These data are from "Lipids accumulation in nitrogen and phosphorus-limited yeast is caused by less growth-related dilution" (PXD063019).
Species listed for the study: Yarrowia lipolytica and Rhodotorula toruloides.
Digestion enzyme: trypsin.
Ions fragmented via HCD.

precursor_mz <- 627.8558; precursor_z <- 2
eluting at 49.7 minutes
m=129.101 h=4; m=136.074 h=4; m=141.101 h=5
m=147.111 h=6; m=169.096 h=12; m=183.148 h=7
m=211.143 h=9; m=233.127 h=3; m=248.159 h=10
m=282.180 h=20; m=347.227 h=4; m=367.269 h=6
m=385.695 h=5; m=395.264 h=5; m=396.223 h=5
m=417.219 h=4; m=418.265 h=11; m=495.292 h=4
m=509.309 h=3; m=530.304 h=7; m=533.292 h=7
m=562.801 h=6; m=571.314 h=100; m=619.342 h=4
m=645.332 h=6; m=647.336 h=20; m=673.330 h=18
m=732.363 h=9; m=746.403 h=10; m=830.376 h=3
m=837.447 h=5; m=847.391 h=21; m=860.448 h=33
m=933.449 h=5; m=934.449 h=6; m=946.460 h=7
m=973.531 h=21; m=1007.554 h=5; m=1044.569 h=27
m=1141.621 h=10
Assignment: IPAINVNDAVTK (99%)
Mods: none; Formula: C55H95N15O18; Monoisotopic mass: 1253.6980 Da; Intensity explained: 79%; Bond coverage: 11 of 11; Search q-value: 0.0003; Neutral mass: 1253.697 Da
Peak identities: y1-H2O = 129.101 | PA-CO internal = 141.101 | y1 = 147.111 | PA internal = 169.096 | a2 = 183.148 | b2 = 211.143 | y2 = 248.159 | b3 = 282.180 | y3 = 347.227 | a4 = 367.269 | b4 = 395.264 | PAIN internal = 396.223 | y4 = 418.265 | PAINV internal = 495.292 | b5 = 509.309 | y5 = 533.292 | y11-NH3 2+ = 562.801 | y11 2+ = 571.314 | precursor-NH3 2+ = 619.342 | y6 = 647.336 | y7 = 746.403 | b8 = 837.447 | y8 = 860.448 | y9 = 973.531 | b10 = 1007.554 | y10 = 1044.569 | y11 = 1141.621
Probably co-isolated: THSLYAPYVDSDLQNR (3+, m/z 626.97): y3 = 417.219 | y4 = 530.304 | y5 = 645.332 | b6 = 673.330 | y6 = 732.363 | y7 = 847.391 | b8 = 933.449 | y8 = 946.460